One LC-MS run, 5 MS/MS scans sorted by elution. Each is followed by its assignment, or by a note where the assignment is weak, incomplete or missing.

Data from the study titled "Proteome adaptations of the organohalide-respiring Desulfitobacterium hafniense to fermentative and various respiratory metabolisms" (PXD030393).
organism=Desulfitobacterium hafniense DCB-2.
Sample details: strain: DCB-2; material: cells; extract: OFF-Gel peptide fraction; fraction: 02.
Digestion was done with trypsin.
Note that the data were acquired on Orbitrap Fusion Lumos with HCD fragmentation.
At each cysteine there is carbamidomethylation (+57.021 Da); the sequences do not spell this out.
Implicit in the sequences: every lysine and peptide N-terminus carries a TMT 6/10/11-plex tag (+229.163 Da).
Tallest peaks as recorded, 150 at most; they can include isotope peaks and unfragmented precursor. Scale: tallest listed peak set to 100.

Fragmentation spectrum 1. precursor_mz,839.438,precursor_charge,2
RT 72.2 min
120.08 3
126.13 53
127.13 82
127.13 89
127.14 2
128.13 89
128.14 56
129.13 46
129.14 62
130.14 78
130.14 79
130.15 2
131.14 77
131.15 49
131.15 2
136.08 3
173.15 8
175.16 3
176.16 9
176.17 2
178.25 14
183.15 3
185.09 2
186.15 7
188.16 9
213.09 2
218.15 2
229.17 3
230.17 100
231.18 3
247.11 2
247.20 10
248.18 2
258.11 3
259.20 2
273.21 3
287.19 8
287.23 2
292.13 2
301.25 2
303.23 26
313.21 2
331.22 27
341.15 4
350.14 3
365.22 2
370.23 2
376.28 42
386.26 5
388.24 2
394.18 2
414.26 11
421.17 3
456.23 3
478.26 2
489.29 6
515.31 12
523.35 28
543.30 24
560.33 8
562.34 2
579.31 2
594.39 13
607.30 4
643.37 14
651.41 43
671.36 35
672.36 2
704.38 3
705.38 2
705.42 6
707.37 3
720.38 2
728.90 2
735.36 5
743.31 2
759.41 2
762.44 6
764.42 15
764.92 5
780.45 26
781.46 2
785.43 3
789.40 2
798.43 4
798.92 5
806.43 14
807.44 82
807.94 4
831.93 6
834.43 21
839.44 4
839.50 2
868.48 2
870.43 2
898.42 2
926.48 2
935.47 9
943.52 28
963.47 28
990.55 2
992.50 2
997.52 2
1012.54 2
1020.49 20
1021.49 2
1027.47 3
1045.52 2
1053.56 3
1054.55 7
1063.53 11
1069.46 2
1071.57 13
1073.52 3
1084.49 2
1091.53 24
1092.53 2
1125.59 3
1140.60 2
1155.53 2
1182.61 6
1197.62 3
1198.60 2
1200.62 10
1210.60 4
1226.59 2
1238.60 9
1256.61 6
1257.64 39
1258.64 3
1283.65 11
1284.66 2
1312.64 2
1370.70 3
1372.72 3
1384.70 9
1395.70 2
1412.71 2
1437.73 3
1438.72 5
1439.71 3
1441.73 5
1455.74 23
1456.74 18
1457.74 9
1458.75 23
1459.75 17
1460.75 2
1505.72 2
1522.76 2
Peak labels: 376.28 [y1], 523.35 [y2], 594.39 [y3], 651.41 [y4], 780.45 [y5], 943.52 [y6], 1071.57 [y7], 1200.62 [y8], 331.22 [b1], 478.26 [b2], 607.30 [b3], 735.36 [b4], 898.42 [b5], 1027.47 [b6], 1084.49 [b7], 1155.53 [b8], 762.44 [y5-H2O], 926.48 [y6-NH3], 1053.56 [y7-H2O], 1054.55 [y7-NH3], 1182.61 [y8-H2O], 1283.65 [y9-CH4SO], 414.26 [b2-CH4SO], 543.30 [b3-CH4SO], 671.36 [b4-CH4SO], 834.43 [b5-CH4SO], 963.47 [b6-CH4SO], 1020.49 [b7-CH4SO], 1091.53 [b8-CH4SO], 1238.60 [b9-CH4SO], 303.23 [a1], 579.31 [a3], 707.37 [a4], 870.43 [a5], 807.44 [parent-CH4SO++], 839.44 [parent++], 258.11 [internal EGA], 350.14 [internal YEG], 421.17 [internal EQY], 120.08 [imm(F)], 136.08 [imm(Y)], 230.17 [intact tag], 126.13 [reporter], 127.13 [reporter], 127.13 [reporter], 127.14 [reporter], 128.13 [reporter], 128.14 [reporter], 129.13 [reporter], 129.14 [reporter], 130.14 [reporter], 130.14 [reporter], 130.15 [reporter], 131.14 [reporter], 131.15 [reporter], 131.15 [reporter], 231.18 [intact tag iso1], 672.36 [b4-CH4SO iso1], 781.46 [y5 iso1], 807.94 [parent-CH4SO++ iso1], 1021.49 [b7-CH4SO iso1], 1092.53 [b8-CH4SO iso1], 1284.66 [y9-CH4SO iso1]
Candidate: TM[+15.9949]EQYEGAFK - firm
From protein: Basic membrane lipoprotein (Dhaf_2259, B8FSS9)

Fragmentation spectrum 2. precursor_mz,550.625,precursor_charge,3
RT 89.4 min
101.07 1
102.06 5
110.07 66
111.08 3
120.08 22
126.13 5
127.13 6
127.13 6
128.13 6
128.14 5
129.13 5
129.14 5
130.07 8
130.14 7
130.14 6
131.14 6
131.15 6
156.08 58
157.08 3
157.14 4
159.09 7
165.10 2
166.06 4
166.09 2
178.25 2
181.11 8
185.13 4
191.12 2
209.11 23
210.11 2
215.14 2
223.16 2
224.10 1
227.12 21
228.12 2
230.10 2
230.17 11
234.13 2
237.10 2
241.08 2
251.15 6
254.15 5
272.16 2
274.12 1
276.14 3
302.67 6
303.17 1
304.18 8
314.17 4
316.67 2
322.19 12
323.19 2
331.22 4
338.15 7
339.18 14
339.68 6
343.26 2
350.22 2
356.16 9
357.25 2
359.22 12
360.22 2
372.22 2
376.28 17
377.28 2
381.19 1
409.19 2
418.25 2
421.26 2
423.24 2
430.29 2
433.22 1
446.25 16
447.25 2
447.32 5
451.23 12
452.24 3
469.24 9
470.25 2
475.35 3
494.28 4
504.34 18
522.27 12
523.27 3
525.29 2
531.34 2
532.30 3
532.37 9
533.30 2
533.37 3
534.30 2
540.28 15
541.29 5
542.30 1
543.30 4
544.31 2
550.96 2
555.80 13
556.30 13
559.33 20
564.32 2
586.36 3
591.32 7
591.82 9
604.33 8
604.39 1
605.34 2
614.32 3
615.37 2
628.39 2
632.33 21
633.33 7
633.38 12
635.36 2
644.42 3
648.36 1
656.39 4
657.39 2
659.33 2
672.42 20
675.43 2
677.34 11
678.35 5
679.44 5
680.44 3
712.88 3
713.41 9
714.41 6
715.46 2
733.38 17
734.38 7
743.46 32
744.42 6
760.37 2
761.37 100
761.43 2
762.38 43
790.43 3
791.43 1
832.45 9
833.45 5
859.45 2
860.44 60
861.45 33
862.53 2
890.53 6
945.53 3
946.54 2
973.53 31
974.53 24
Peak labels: 156.08 [y1], 227.12 [y2], 356.16 [y3], 469.24 [y4], 540.28 [y5], 677.34 [y6], 339.18 [y6++], 790.43 [y7], 359.22 [b1], 446.25 [b2], 632.33 [b3], 761.37 [b4], 860.44 [b5], 973.53 [b6], 555.80 [b7++], 591.32 [b8++], 209.11 [y2-H2O], 338.15 [y3-H2O], 451.23 [y4-H2O], 522.27 [y5-H2O], 659.33 [y6-H2O], 614.32 [b3-H2O], 331.22 [a1], 418.25 [a2], 604.33 [a3], 733.38 [a4], 832.45 [a5], 945.53 [a6], 157.14 [internal AI-CO], 185.13 [internal AI], 223.16 [internal IH-CO], 251.15 [internal IH], 274.12 [internal SW], 314.17 [internal AIE], 322.19 [internal IHA], 350.22 [internal VIH], 421.26 [internal VIHA], 102.06 [imm(E)], 110.07 [imm(H)], 159.09 [imm(W)], 230.17 [intact tag], 126.13 [reporter], 127.13 [reporter], 127.13 [reporter], 128.13 [reporter], 128.14 [reporter], 129.13 [reporter], 129.14 [reporter], 130.14 [reporter], 130.14 [reporter], 131.14 [reporter], 131.15 [reporter], 111.08 [imm(H) iso1], 157.08 [y1 iso1], 210.11 [y2-H2O iso1], 228.12 [y2 iso1], 323.19 [internal IHA iso1], 339.68 [y6++ iso1], 360.22 [b1 iso1], 447.25 [b2 iso1], 452.24 [y4-H2O iso1], 470.25 [y4 iso1], 523.27 [y5-H2O iso1], 541.29 [y5 iso1], 556.30 [b7++ iso1], 591.82 [b8++ iso1], 605.34 [a3 iso1], 633.33 [b3 iso1], 678.35 [y6 iso1], 734.38 [a4 iso1], 762.38 [b4 iso1], 791.43 [y7 iso1], 833.45 [a5 iso1], 861.45 [b5 iso1], 946.54 [a6 iso1], 974.53 [b6 iso1]
Candidate: ESWEVIHAIEAH - firm
From protein: Ribonuclease Y (rny, Q24W62)

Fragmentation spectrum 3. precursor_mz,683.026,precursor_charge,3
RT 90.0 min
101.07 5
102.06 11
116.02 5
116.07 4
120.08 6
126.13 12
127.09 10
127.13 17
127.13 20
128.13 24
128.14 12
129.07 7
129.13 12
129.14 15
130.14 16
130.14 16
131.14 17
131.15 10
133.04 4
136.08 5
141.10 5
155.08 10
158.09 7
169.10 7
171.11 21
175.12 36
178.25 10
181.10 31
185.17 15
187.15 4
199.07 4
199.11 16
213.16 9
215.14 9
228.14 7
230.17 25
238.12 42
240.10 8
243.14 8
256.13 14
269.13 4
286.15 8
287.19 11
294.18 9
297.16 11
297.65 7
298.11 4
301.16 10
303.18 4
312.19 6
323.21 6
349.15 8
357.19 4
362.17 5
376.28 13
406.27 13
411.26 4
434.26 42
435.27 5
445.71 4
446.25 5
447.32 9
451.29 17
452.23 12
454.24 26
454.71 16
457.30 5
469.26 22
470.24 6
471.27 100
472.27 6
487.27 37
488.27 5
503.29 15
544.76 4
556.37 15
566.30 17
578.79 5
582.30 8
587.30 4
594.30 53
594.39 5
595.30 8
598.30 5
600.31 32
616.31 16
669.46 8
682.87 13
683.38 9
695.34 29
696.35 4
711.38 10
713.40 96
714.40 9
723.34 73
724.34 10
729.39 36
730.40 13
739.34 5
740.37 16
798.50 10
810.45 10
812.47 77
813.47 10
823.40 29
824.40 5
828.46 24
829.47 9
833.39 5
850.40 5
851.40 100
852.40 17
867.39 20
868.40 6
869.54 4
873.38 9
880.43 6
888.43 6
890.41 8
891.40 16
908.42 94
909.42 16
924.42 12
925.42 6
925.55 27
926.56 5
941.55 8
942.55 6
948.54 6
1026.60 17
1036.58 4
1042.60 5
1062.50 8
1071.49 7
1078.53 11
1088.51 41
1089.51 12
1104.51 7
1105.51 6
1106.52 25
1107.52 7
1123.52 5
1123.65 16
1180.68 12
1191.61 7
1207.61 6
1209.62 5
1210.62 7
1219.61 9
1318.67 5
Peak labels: 175.12 [y1], 303.18 [y2], 487.27 [y4], 616.31 [y5], 729.39 [y6], 828.46 [y7], 941.55 [y8], 1042.60 [y9], 287.19 [b1], 434.26 [b2], 594.30 [b3], 723.34 [b4], 851.40 [b5], 908.42 [b6], 1106.52 [b8], 1219.61 [b9], 1318.67 [b10], 158.09 [y1-NH3], 286.15 [y2-NH3], 357.19 [y3-NH3], 469.26 [y4-H2O], 470.24 [y4-NH3], 598.30 [y5-H2O], 711.38 [y6-H2O], 810.45 [y7-H2O], 833.39 [b5-H2O], 890.41 [b6-H2O], 891.40 [b6-NH3], 1088.51 [b8-H2O], 406.27 [a2], 566.30 [a3], 695.34 [a4], 823.40 [a5], 880.43 [a6], 1078.53 [a8], 1191.61 [a9], 127.09 [internal GP-CO], 155.08 [internal GP], 171.11 [internal PT-CO], 181.10 [internal PT-H2O], 185.17 [internal LV-CO], 187.15 [internal TL-CO], 199.11 [internal PT], 213.16 [internal LV], 215.14 [internal TL], 238.12 [internal GPT-H2O], 243.14 [internal IE], 256.13 [internal GPT], 294.18 [internal PTL-H2O], 312.19 [internal PTL], 411.26 [internal PTLV], 101.07 [imm(Q)], 102.06 [imm(E)], 120.08 [imm(F)], 133.04 [imm(C(cam))], 230.17 [intact tag], 126.13 [reporter], 127.13 [reporter], 127.13 [reporter], 128.13 [reporter], 128.14 [reporter], 129.13 [reporter], 129.14 [reporter], 130.14 [reporter], 130.14 [reporter], 131.14 [reporter], 131.15 [reporter], 435.27 [b2 iso1], 488.27 [y4 iso1], 595.30 [b3 iso1], 696.35 [a4 iso1], 724.34 [b4 iso1], 730.40 [y6 iso1], 824.40 [a5 iso1], 829.47 [y7 iso1], 852.40 [b5 iso1], 909.42 [b6 iso1], 942.55 [y8 iso1], 1089.51 [b8-H2O iso1], 1107.52 [b8 iso1]
Candidate: GFCEQGPTLVIEP[+15.9949]AQR - fair

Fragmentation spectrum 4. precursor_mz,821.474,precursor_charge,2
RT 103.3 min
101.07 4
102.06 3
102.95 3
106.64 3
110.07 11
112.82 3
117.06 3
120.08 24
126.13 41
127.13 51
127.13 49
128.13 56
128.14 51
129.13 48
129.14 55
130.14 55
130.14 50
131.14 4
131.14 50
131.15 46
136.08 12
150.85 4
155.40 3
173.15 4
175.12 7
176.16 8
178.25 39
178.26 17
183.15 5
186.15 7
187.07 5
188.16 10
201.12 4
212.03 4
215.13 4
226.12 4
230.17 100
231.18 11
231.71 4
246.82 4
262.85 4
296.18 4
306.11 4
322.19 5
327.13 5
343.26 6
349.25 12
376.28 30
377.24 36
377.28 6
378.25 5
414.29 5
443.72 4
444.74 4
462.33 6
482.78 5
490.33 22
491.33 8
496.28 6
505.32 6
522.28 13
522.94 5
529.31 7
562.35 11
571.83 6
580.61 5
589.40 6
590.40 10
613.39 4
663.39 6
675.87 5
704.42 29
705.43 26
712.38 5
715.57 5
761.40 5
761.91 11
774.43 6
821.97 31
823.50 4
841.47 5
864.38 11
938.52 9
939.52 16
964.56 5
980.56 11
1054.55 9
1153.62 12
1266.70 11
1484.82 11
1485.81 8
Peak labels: 376.28 [y1], 505.32 [y2], 562.35 [y3], 663.39 [y4], 938.52 [y6], 377.24 [b1], 490.33 [b2], 589.40 [b3], 704.42 [b4], 774.43 [y5-NH3], 349.25 [a1], 462.33 [a2], 101.07 [imm(Q)], 102.06 [imm(E)], 120.08 [imm(F)], 230.17 [intact tag], 126.13 [reporter], 127.13 [reporter], 127.13 [reporter], 128.13 [reporter], 128.14 [reporter], 129.13 [reporter], 129.14 [reporter], 130.14 [reporter], 130.14 [reporter], 131.14 [reporter], 131.14 [reporter], 131.15 [reporter], 231.18 [intact tag iso1], 377.28 [y1 iso1], 378.25 [b1 iso1], 491.33 [b2 iso1], 705.43 [b4 iso1]
Candidate: FLVDFQTGEK - firm
From protein: Cell division protein (Dhaf_2994, B8FYU4)

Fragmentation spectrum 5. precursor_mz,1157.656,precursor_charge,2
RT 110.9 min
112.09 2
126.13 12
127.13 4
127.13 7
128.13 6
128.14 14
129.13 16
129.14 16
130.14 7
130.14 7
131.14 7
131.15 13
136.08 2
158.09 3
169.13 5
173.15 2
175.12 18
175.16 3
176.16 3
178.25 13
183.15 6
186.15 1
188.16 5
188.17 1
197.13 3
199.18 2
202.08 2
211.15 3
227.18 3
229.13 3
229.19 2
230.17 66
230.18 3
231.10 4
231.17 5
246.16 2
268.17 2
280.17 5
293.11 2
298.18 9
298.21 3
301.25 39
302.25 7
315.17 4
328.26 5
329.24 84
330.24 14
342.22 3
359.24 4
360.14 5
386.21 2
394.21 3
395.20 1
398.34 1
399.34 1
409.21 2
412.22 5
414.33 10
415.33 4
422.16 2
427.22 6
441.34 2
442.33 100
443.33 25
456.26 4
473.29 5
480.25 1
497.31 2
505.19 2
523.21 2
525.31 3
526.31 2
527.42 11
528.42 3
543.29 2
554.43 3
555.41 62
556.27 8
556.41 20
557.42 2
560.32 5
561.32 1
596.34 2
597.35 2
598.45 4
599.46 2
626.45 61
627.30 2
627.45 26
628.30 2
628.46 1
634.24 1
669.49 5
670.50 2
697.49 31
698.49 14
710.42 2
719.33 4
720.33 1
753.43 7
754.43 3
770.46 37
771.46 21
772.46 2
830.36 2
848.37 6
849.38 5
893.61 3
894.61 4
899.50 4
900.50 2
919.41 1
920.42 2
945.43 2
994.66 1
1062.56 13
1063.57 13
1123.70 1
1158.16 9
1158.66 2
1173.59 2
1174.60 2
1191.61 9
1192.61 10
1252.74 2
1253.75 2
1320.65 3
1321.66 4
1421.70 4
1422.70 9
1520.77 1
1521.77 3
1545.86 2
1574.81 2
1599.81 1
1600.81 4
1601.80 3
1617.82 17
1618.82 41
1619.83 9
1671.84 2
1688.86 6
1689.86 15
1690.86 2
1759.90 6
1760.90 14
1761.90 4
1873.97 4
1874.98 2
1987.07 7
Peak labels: 175.12 [y1], 246.16 [y2], 359.24 [y3], 473.29 [y4], 560.32 [y5], 770.46 [y7], 899.50 [y8], 1062.56 [y9], 1191.61 [y10], 1320.65 [y11], 1421.70 [y12], 1520.77 [y13], 1617.82 [y14], 1688.86 [y15], 1759.90 [y16], 329.24 [b1], 442.33 [b2], 555.41 [b3], 626.45 [b4], 697.49 [b5], 893.61 [b7], 994.66 [b8], 1123.70 [b9], 1252.74 [b10], 158.09 [y1-NH3], 229.13 [y2-NH3], 342.22 [y3-NH3], 456.26 [y4-NH3], 543.29 [y5-NH3], 753.43 [y7-NH3], 1173.59 [y10-H2O], 1599.81 [y14-H2O], 1600.81 [y14-NH3], 1671.84 [y15-NH3], 301.25 [a1], 414.33 [a2], 527.42 [a3], 598.45 [a4], 669.49 [a5], 169.13 [internal PV-CO], 183.15 [internal PI-CO], 197.13 [internal PV], 199.18 [internal LI-CO], 202.08 [internal SN], 211.15 [internal PI], 227.18 [internal LI], 231.10 [internal TE], 268.17 [internal APV], 280.17 [internal PVT-H2O], 293.11 [internal EY], 298.18 [internal PVT], 298.21 [internal LIA], 315.17 [internal ISN], 360.14 [internal TEE], 386.21 [internal SNLA], 412.22 [internal PISN], 422.16 [internal EEY], 427.22 [internal PVTE], 523.21 [internal TEEY], 525.31 [internal PISNL], 556.27 [internal PVTEE], 596.34 [internal PISNLA], 719.33 [internal PVTEEY], 112.09 [imm(R-NH3)], 136.08 [imm(Y)], 230.17 [intact tag], 126.13 [reporter], 127.13 [reporter], 127.13 [reporter], 128.13 [reporter], 128.14 [reporter], 129.13 [reporter], 129.14 [reporter], 130.14 [reporter], 130.14 [reporter], 131.14 [reporter], 131.15 [reporter], 231.17 [intact tag iso1], 302.25 [a1 iso1], 330.24 [b1 iso1], 415.33 [a2 iso1], 443.33 [b2 iso1], 526.31 [internal PISNL iso1], 528.42 [a3 iso1], 556.41 [b3 iso1], 557.42 [b3 iso2], 561.32 [y5 iso1], 599.46 [a4 iso1], 627.45 [b4 iso1], 628.46 [b4 iso2], 670.50 [a5 iso1], 698.49 [b5 iso1], 720.33 [internal PVTEEY iso1], 754.43 [y7-NH3 iso1], 771.46 [y7 iso1], 772.46 [y7 iso2], 900.50 [y8 iso1], 1063.57 [y9 iso1], 1174.60 [y10-H2O iso1], 1192.61 [y10 iso1], 1253.75 [b10 iso1], 1321.66 [y11 iso1], 1601.80 [y14-NH3 iso1]
Candidate: VLIAAPVTEEYEPISNLAR - firm
From protein: Methyl-accepting chemotaxis sensory transducer (Dhaf_3136, B8G098)